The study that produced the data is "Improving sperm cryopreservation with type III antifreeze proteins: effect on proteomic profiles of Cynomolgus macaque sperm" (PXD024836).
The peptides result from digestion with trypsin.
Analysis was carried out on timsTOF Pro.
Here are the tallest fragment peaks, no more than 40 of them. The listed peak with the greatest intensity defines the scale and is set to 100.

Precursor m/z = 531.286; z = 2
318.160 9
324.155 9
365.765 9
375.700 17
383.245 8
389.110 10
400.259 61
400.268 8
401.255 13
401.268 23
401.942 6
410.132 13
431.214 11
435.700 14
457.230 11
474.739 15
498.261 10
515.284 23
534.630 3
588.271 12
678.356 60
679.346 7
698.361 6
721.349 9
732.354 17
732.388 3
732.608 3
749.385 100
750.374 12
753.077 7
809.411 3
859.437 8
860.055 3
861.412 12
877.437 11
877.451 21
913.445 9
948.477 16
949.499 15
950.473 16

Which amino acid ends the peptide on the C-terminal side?
R = arginine.

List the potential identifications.
- IAQAYDKPR, 99%

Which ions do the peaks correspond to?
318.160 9 ?
324.155 9 ?
365.765 9 ?
375.700 17 ?
383.245 8 y3-17
389.110 10 ?
400.259 61 ?
400.268 8 y3
401.255 13 ?
401.268 23 ?
401.942 6 ?
410.132 13 ?
431.214 11 ?
435.700 14 ?
457.230 11 ?
474.739 15 y8(2+)
498.261 10 y4-17
515.284 23 y4
534.630 3 ?
588.271 12 ?
678.356 60 y5
679.346 7 ?
698.361 6 ?
721.349 9 ?
732.354 17 y6-17
732.388 3 ?
732.608 3 ?
749.385 100 y6
750.374 12 ?
753.077 7 ?
809.411 3 ?
859.437 8 y7-18
860.055 3 ?
861.412 12 ?
877.437 11 ?
877.451 21 y7
913.445 9 ?
948.477 16 y8
949.499 15 ?
950.473 16 ?

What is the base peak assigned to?
m/z 749.385 is labelled y6, which refers to the last 6 residues (AYDKPR), charge 1+.

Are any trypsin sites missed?
Missed cleavages: none.